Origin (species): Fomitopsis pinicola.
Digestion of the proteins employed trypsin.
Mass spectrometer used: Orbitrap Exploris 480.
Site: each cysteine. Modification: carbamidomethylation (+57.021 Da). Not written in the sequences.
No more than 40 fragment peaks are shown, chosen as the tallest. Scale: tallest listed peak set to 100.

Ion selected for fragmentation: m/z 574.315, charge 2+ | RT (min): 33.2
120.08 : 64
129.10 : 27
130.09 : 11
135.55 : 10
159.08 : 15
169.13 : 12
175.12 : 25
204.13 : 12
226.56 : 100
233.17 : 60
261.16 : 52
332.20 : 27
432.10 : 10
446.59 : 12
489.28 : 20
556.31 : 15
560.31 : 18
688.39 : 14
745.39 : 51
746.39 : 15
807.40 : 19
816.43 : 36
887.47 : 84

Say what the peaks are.
y1 +R 175.12, y5 489.28, y6 +A 560.31, y9 +GGA 745.39, y10 +A 816.43, y11 +A 887.47, b2 +FL 261.16, b3 +A 332.20, a2 233.17, immonium F 120.08

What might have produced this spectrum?
1. FLAAGGAAGAVSR, probability 99%

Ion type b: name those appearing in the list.
b2 and b3.